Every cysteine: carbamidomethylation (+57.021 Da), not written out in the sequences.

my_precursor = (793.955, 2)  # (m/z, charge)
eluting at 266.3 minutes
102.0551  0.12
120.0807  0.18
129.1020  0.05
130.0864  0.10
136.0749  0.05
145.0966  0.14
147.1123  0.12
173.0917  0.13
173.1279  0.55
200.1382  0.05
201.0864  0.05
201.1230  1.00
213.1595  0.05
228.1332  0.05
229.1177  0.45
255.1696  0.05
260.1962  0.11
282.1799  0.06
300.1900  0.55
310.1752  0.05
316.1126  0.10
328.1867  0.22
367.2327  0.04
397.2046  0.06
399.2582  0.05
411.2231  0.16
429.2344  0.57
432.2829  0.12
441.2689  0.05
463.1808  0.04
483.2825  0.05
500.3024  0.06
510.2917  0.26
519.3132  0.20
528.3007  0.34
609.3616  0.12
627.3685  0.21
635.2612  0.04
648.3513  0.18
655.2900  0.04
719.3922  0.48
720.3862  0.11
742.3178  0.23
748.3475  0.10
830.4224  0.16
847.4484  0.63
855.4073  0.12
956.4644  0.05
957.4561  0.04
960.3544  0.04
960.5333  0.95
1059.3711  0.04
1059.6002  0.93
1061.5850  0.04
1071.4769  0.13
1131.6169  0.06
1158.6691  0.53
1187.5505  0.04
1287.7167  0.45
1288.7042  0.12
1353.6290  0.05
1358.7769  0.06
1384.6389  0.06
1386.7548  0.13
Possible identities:
1. SLVEVVLQAESTALK - 0.99
PTMs: none; Formula: C70H123N17O24; Calculated mass: 1585.8927 Da; Protein: DIS3-like exonuclease 2 (DIS3L2, Q8IYB7); Protein positions: 838-852; Measured neutral mass: 1585.895 Da; Residues whose order the peaks leave open: S1-L2, T12-A13
What each peak is: 102.06 -> imm(E); 129.10 -> y1-H2O; 130.09 -> y1-NH3; 145.10 -> int TA-CO; 147.11 -> y1; 173.09 -> int TA; 173.13 -> a2; 201.09 -> int AE; 201.12 -> b2; 213.16 -> int LV; 229.12 -> int VE; 260.20 -> y2; 282.18 -> b3-H2O; 300.19 -> b3; 310.18 -> int VEV-H2O; 328.19 -> int VEV; 411.22 -> b4-H2O; 429.23 -> b4; 432.28 -> y4; 441.27 -> int LVEV; 500.30 -> a5; 510.29 -> b5-H2O; 519.31 -> y5; 528.30 -> b5; 609.36 -> b6-H2O; 627.37 -> b6; 648.35 -> y6; 719.39 -> y7; 830.42 -> y8-NH3; 847.45 -> y8; 960.53 -> y9; 1059.60 -> y10; 1158.67 -> y11; 1287.72 -> y12

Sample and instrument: Derived from Homo sapiens. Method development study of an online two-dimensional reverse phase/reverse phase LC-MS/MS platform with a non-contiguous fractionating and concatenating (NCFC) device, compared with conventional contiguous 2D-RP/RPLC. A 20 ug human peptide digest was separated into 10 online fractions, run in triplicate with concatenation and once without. Spectra were acquired by HCD fragmentation.